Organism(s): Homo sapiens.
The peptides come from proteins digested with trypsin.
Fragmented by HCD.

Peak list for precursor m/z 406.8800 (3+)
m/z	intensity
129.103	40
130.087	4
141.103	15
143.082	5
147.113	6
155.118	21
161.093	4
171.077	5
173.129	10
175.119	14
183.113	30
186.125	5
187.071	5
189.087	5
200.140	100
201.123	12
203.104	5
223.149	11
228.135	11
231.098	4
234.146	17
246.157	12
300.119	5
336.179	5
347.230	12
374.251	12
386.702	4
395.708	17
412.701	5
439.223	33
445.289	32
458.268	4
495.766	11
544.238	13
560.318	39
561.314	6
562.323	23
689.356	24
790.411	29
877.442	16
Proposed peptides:
* N(+0.98)IISTEDAKAR	55%
* NIISTEDAKAR picked at isotope +1	35%
A deamidated peptide is hard to tell from a heavier isotope of the unmodified one.
Organism: Homo sapiens | Neutral mass: 1217.618 Da
Identified fragments (top candidate):
129.103	40	?
130.087	4	?
141.103	15	?
143.082	5	?
147.113	6	?
155.118	21	?
161.093	4	int. ST-CO
171.077	5	int. ST-H2O
173.129	10	?
175.119	14	y1
183.113	30	?
186.125	5	?
187.071	5	int. DA
189.087	5	int. ST
200.140	100	int. AK
201.123	12	a2
203.104	5	int. TE-CO
223.149	11	y4 2+
228.135	11	?
231.098	4	int. TE
234.146	17	?
246.157	12	y2
300.119	5	?
336.179	5	y6-H2O 2+
347.230	12	?
374.251	12	y3
386.702	4	y7-H2O 2+
395.708	17	y7 2+
412.701	5	?
439.223	33	y8 2+
445.289	32	y4
458.268	4	?
495.766	11	y9 2+
544.238	13	?
560.318	39	y5
561.314	6	?
562.323	23	?
689.356	24	y6
790.411	29	y7
877.442	16	y8